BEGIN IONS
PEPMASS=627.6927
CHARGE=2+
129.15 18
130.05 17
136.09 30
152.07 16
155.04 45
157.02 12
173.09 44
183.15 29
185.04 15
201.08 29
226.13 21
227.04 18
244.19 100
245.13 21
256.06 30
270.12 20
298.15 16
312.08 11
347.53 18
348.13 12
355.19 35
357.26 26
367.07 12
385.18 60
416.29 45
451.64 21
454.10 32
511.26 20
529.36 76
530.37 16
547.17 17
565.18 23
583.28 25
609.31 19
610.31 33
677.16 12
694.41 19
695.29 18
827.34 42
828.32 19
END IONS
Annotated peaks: y2 +HN (270.12), y3 +D (385.18), b2 +EA (201.08), y3-H2O (367.07), y4-H3PO4 (454.10), y5-H3PO4 (583.28), y7-H3PO4 (827.34), b2-H2O (183.15), b3-H2O (312.08), a2 (173.09), y7-H3PO4 isotope (828.32)
Putative peptide: EAEDEES(ph)DHN
Estimated confidence: firm, 99%
Precursor mass error: -1.0 ppm; Matched intensity: 30%; From protein: Eukaryotic translation initiation factor 4 gamma 1 (Eif4g1, Q6NZJ6); Residues: 1591-1600; Organism: Mus musculus; Observed mass: 1253.371 Da

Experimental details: Taxonomy: Mus musculus. The instrument used was Orbitrap Fusion Lumos. MS2 resolution: low (0.5 m/z tolerance).